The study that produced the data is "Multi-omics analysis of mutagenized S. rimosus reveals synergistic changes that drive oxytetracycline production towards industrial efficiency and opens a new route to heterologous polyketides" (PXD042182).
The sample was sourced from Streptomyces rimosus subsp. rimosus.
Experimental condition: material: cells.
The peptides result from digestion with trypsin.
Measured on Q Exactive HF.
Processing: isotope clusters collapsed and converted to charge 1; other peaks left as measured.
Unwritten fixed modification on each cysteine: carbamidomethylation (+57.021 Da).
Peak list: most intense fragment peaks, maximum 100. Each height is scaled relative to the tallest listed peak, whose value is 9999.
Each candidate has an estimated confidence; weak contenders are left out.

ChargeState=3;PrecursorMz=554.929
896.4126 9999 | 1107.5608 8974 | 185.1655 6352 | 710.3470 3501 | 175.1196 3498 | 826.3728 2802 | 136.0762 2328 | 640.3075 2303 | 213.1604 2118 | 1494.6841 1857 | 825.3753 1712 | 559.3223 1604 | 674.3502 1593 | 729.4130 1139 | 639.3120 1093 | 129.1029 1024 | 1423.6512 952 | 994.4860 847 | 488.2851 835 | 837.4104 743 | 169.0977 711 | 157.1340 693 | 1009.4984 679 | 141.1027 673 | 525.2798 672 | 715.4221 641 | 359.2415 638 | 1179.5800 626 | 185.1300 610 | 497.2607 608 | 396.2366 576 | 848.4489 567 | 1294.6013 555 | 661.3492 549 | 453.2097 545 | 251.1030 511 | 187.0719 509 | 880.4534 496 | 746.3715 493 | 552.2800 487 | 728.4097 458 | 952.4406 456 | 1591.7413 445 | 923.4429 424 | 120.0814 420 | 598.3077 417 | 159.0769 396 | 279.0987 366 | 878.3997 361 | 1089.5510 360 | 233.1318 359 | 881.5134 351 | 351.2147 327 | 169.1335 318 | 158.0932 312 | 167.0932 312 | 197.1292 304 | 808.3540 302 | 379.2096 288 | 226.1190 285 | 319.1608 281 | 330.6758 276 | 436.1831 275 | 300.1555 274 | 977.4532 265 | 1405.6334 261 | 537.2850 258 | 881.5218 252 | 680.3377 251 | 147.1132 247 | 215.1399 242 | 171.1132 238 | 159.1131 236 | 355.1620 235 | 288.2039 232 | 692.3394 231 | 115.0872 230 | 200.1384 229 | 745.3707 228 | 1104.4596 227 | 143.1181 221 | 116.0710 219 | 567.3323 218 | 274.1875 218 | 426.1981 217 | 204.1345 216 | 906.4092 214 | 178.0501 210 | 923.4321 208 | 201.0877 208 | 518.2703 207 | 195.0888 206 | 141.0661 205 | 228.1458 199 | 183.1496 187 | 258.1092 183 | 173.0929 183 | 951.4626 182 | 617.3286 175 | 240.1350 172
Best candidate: APAEDADYDAEALRR
Probability correct: 99%
PTMs: none
Elemental formula: C69H107N21O27
Intensity explained: 16%
Backbone bonds with an ion: 8 of 14
Protein match: Probable cytosol aminopeptidase (pepA, A0ABY3Z7W7)
Position in protein: 85-99
Neutral mass: 1661.765 Da
Order not fixed by the main ion series: A6-D7, Y8-D9, A10-R14
Labelled peaks: 175.1196 is y1, 136.0762 is imm(Y), 1494.6841 is y13, 1423.6512 is y12, 169.0977 is b2, 141.1027 is a2, 715.4221 is y6, 1179.5800 is y10, 497.2607 is y8++, 1294.6013 is y11, 1591.7413 is y14, 158.0932 is y1-NH3, 1405.6334 is y12-H2O, 240.1350 is b3